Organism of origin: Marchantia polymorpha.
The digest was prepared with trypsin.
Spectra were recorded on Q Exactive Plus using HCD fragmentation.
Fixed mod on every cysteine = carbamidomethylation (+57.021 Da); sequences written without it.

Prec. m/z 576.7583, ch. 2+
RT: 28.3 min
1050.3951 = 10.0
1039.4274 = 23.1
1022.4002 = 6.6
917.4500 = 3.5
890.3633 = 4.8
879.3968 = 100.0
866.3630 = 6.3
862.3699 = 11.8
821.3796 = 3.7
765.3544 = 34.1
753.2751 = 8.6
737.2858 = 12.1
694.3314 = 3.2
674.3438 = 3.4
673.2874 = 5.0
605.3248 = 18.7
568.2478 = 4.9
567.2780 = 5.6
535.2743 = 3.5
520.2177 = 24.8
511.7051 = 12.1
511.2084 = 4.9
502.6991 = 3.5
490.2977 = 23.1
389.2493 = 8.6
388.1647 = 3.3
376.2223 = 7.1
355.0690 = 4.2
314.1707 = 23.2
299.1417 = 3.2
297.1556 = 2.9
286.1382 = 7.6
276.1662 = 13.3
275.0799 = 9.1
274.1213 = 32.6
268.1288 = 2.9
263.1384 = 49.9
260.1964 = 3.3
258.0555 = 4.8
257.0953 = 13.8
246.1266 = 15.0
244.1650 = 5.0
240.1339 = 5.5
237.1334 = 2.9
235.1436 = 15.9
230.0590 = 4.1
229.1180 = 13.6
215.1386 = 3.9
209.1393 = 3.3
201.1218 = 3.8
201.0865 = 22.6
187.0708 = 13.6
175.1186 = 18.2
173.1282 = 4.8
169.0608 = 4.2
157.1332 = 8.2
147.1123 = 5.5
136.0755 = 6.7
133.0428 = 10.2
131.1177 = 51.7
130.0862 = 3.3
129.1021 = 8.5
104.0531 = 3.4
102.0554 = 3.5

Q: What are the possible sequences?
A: LCNCDTLTR
Certainty: 0.99

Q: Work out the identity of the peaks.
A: 175.1186 y1; 276.1662 y2; 389.2493 y3; 490.2977 y4; 605.3248 y5; 765.3544 y6; 879.3968 y7; 1039.4274 y8; 520.2177 y8^2+; 274.1213 b2; 388.1647 b3; 862.3699 y7-NH3; 1022.4002 y8-NH3; 511.2084 y8-H2O^2+; 511.7051 y8-NH3^2+; 246.1266 a2; 568.2478 p-NH3^2+; 215.1386 internal TL; 275.0799 internal CN; 133.0428 immonium C(cam)

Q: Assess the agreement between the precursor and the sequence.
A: The calculated value is m/z 576.7604, and the resulting error is -3.7 ppm.

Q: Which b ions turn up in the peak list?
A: b2 and b3.

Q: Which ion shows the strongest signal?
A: You are looking at y7 at m/z 879.3968, which corresponds to the last 7 residues (NCDTLTR), charge 1+.